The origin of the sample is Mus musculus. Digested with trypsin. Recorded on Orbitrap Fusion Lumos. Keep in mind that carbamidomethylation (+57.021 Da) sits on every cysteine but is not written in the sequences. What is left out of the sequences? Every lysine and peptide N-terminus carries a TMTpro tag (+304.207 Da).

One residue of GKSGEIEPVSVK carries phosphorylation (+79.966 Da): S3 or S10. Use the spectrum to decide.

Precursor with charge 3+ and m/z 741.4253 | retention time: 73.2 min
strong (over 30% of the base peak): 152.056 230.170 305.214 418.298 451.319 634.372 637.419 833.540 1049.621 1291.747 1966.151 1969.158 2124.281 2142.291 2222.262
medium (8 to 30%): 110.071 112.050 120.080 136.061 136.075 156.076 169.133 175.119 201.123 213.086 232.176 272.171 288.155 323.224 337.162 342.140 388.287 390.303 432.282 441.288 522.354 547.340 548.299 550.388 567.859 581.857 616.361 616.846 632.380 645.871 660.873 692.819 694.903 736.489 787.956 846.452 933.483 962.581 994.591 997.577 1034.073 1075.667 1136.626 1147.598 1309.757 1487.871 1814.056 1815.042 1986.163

Compatible with y3 at 637.419, y5 at 833.540 and b5 at 1147.598: S3. Not compatible: S10. The modification is on S3: GKS[Phospho]GEIEPVSVK.

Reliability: 99%
Fragment annotation: 451.319 = y1, 550.388 = y2, 637.419 = y3, 736.489 = y4, 833.540 = y5, 962.581 = y6, 1075.667 = y7, 1147.598 = b5, 432.282 = b3-H3PO4(2+), 1049.621 = b5-H3PO4, 581.857 = b6-H3PO4(2+), 1291.747 = b7-H3PO4, 694.903 = b8-H3PO4(2+), 1487.871 = b9-H3PO4, 787.956 = b10-H3PO4(2+), 2222.262 = prec, 305.214 = whole tag